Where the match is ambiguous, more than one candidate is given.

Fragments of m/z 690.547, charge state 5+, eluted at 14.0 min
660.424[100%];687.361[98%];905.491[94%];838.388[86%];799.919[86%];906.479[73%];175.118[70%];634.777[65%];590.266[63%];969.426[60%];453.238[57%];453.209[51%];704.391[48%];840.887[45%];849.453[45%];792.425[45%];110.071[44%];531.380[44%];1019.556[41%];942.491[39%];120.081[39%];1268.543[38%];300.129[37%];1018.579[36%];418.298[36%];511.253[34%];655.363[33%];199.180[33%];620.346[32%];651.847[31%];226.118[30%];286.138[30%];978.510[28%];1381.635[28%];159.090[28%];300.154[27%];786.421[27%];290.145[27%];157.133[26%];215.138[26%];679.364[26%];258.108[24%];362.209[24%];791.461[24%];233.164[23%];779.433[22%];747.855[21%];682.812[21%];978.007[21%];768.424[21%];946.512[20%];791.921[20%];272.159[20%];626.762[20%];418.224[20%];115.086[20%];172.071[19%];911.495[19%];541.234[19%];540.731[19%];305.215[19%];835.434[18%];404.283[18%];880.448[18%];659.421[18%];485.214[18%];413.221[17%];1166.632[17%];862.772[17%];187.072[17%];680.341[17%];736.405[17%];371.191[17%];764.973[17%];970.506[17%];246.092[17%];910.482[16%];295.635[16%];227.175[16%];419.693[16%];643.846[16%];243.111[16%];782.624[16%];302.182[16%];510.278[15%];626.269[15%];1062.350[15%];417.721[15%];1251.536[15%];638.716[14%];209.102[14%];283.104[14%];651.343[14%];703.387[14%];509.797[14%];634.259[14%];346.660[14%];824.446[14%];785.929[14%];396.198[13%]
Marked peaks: 175.118 [y1], 290.145 [y2], 453.209 [y3], 590.266 [y4], 295.635 [y4 2+], 838.388 [y6], 419.693 [y6 2+], 969.426 [y7], 485.214 [y7 2+], 1268.543 [y10], 634.777 [y10 2+], 1381.635 [y11], 747.855 [y12 2+], 840.887 [y14 2+], 418.298 [b1], 531.380 [b2], 660.424 [b3], 791.461 [b4], 905.491 [b5], 1018.579 [b6], 651.847 [b8 2+], 687.361 [b9 2+], 799.919 [b11 2+], 849.453 [b12 2+], 942.491 [b14 2+], 978.007 [b15 2+], 540.731 [y8-NH3 2+], 1251.536 [y10-NH3], 626.269 [y10-NH3 2+], 682.812 [y11-NH3 2+], 172.071 [internal GN], 187.072 [internal AD], 199.180 [internal IL-CO], 209.102 [internal HA], 226.118 [internal PQ], 227.175 [internal IL], 246.092 [internal MN], 258.108 [internal ADA], 286.138 [internal VAD], 300.129 [internal GNQ], 300.154 [internal DAI], 371.191 [internal ADAI], 511.253 [internal PQVAD], 110.071 [immonium H], 120.081 [immonium F], 305.215 [whole tag], 541.234 [y8-NH3 2+ M+1], 978.510 [b15 2+ M+1]
Peptide: [TMTpro]-LLEMNLM[Oxidation]HAPQVADAILGNQMFTHYDR (very strong, 99%)
Mods: a TMTpro tag on the N-terminus and oxidation on M7 | Calculated monoisotopic mass: 3447.7062 Da | Matched intensity: 61% | Observed mass: 3447.699 Da | Order not fixed by the main ion series: M7-H8, P10-Q11, G18-Q20, F22-T23

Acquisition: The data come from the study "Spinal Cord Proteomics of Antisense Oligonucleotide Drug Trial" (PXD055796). Sample organism: Homo sapiens. Sample details: run type: fraction series; material: spinal cord tissue; extract: high-pH reversed-phase peptide fraction; fraction: 24. Digestion enzyme: trypsin. Note that the data were acquired on Orbitrap Astral with HCD fragmentation.